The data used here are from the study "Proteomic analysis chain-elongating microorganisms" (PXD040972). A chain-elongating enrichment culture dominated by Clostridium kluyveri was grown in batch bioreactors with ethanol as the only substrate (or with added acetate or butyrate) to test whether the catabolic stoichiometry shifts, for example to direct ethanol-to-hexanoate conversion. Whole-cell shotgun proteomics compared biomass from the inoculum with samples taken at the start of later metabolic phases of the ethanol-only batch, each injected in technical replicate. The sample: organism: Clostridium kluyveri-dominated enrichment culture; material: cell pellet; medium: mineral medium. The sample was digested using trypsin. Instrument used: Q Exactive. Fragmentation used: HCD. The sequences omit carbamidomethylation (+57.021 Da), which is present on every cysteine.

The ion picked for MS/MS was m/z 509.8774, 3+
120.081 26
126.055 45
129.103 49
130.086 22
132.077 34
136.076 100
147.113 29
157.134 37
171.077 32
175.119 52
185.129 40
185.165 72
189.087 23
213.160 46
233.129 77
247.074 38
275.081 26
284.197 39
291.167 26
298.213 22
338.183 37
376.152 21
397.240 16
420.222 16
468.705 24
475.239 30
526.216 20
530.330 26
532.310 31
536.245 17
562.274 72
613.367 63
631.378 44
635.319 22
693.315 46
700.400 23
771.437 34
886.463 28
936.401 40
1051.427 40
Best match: ESPYDGGEMSHYR
How sure: 99%
Mods: none; Monoisotopic mass: 1526.6096 Da; Intensity explained: 34%; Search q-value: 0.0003
Marked peaks: 136.076: imm. Y, 175.119: y1+, 189.087: a2+, 338.183: y2+, 376.152: internal PYD, 468.705: y8++, 475.239: y3+, 526.216: y9++, 562.274: y4+, 693.315: y5+, 936.401: y8+, 1051.427: y9+